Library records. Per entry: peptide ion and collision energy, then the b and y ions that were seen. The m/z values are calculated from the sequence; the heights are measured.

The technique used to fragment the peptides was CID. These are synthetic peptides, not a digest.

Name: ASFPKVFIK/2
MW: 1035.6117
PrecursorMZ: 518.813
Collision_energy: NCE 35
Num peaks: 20
147.113 1 y1
159.076 1 b2
260.197 5 y2
306.145 1 b3
317.718 2 y5++
366.244 19 y6++
389.218 1 b7++
403.198 1 b4
407.265 7 y3
439.779 91 y7++
483.295 23 y8++
506.334 5 y4
531.293 1 b5
630.361 4 b6
634.429 4 y5
731.481 100 y6
777.429 9 b7
878.550 9 y7
890.513 18 b8
965.582 1 y8

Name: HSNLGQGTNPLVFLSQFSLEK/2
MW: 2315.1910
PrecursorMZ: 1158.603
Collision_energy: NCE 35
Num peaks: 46
389.239 4 y3
452.225 4 b4
476.271 9 y4
503.739 2 b10++
509.247 2 b5
560.281 2 b11++
623.340 15 y5
637.305 9 b6
683.349 1 b13++
694.327 8 b7
704.398 1 y12++
751.398 8 y6
761.419 1 y13++
783.407 1 b15++
795.374 6 b8
838.430 41 y7
840.454 1 y15++
847.436 2 b16++
904.483 1 y16++
909.417 45 b9
920.971 6 b17++
951.515 23 y8
989.536 1 y18++
1006.470 3 b10
1021.029 3 b19++
1046.557 4 y19++
1085.550 5 b20++
1090.073 5 y20++
1098.583 100 y9
1119.554 15 b11
1197.651 18 y10
1218.623 77 b12
1310.735 4 y11
1365.691 19 b13
1407.788 67 y12
1478.775 31 b14
1521.831 24 y13
1565.807 4 b15
1622.879 5 y14
1679.900 24 y15
1693.866 7 b16
1807.959 6 y16
1840.934 6 b17
1864.980 13 y17
1927.966 3 b18
1978.064 6 y18

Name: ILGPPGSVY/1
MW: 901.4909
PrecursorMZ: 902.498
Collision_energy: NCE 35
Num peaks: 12
281.150 1 y2
368.182 1 y3
381.250 1 b4
425.203 1 y4
478.302 1 b5
522.256 9 y5
535.324 4 b6
619.309 71 y6
622.356 14 b7
676.330 100 y7
721.424 58 b8
789.414 4 y8

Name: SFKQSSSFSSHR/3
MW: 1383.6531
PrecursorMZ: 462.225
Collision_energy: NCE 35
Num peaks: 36
156.593 2 y2++
175.119 8 y1
182.105 1 b3++
200.109 3 y3++
235.108 13 b2
243.625 14 y4++
246.134 1 b4++
289.650 1 b5++
312.178 10 y2
317.159 24 y5++
333.166 4 b6++
360.675 13 y6++
363.203 5 b3
376.682 5 b7++
399.210 34 y3
447.707 12 y8++
450.217 75 b8++
486.242 100 y4
491.261 7 b4
493.733 8 b9++
511.736 13 y9++
537.249 1 b10++
575.784 75 y10++
578.293 7 b5
605.778 9 b11++
633.310 27 y5
649.318 6 y11++
665.325 11 b6
720.342 14 y6
752.357 18 b7
807.374 2 y7
894.406 1 y8
899.426 3 b8
986.458 1 b9
1022.465 1 y9
1073.490 1 b10

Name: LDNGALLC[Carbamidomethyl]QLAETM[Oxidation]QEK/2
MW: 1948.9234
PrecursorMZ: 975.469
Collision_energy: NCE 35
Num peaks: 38
276.155 1 y2
343.161 1 b3
400.183 1 b4
404.214 5 y3
471.220 5 b5
483.234 1 y8++
547.263 1 y9++
551.249 15 y4
584.304 8 b6
627.279 1 y10++
652.297 60 y5
683.821 1 y11++
697.388 13 b7
740.363 2 y12++
775.881 1 y13++
781.340 63 y6
804.392 4 y14++
852.377 79 y7
857.419 8 b8
861.413 15 y15++
918.927 1 y16++
965.461 29 y8
985.477 5 b9
1093.519 28 y9
1098.561 24 b10
1169.598 25 b11
1253.550 100 y10
1298.641 23 b12
1366.634 65 y11
1399.689 6 b13
1479.718 33 y12
1546.724 4 b14
1550.755 4 y13
1607.777 3 y14
1674.783 3 b15
1721.820 1 y15
1803.825 4 b16
1836.847 1 y16

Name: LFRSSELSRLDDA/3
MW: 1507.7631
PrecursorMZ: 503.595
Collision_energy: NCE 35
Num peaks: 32
205.082 5 y2
209.134 1 b3++
252.650 1 b4++
261.160 2 b2
295.151 1 y5++
296.166 1 b5++
320.109 2 y3
338.667 2 y6++
360.687 12 b6++
395.209 13 y7++
417.229 18 b7++
417.261 18 b3
433.193 4 y4
459.730 8 y8++
460.745 3 b8++
504.293 1 b4
538.796 11 b9++
589.294 6 y5
591.325 2 b5
595.338 21 b10++
624.813 14 y11++
652.852 28 b11++
676.326 28 y6
698.347 7 y12++
710.365 100 b12++
720.367 20 b6
789.410 10 y7
833.452 2 b7
918.453 1 y8
920.484 1 b8
1005.485 1 y9
1092.517 1 y10

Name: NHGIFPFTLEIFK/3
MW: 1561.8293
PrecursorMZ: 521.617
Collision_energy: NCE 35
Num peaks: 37
147.113 1 y1
155.069 1 b3++
204.136 1 y3++
211.611 1 b4++
252.109 8 b2
268.658 1 y4++
285.145 4 b5++
294.181 6 y2
309.131 5 b3
325.200 7 y5++
333.672 99 b6++
375.723 34 y6++
407.206 90 b7++
407.265 90 y3
422.215 17 b4
449.258 6 y7++
457.730 60 b8++
497.784 100 y8++
514.272 14 b9++
536.308 22 y4
569.283 89 b5
571.318 17 y9++
578.793 17 b10++
635.335 11 b11++
649.392 35 y5
656.371 6 y11++
666.336 5 b6
708.869 21 b12++
724.900 3 y12++
750.440 99 y6
813.404 15 b7
897.508 17 y7
914.452 3 b8
994.561 6 y8
1027.536 1 b9
1156.579 1 b10
1269.663 1 b11

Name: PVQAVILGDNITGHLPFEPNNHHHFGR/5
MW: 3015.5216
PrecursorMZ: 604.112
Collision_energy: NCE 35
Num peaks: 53
197.128 1 b2
218.447 1 y5+++
232.140 1 y2
264.133 1 y6+++
325.187 5 b3
327.167 1 y5++
340.162 1 y8+++
372.513 4 y9+++
379.209 1 y3
396.224 5 b4
415.527 1 y10+++
452.718 1 y7++
464.550 1 y11+++
495.293 22 b5
509.739 1 y8++
516.268 1 y4
534.596 1 y13+++
558.266 9 y9++
580.282 3 y14+++
608.377 11 b6
622.787 1 y10++
632.972 45 y16+++
653.327 1 y5
670.666 9 y17+++
696.321 2 y11++
708.681 13 y18+++
721.461 5 b7
744.848 10 y12++
747.023 19 y19+++
764.928 1 b15++
766.030 100 y20+++
778.482 1 b8
788.741 1 b22+++
801.390 1 y13++
803.725 47 y21+++
813.454 1 b16++
841.419 10 y22+++
869.919 1 y14++
874.442 1 y23+++
886.988 1 b17++
893.509 1 b9
898.121 1 y24+++
898.430 1 y15++
904.428 1 y7
948.144 1 b26+++
948.954 1 y16++
951.510 1 b18++
1007.552 3 b10
1062.517 1 y18++
1120.636 1 b11
1221.684 1 b12
1278.705 1 b13
1528.848 1 b15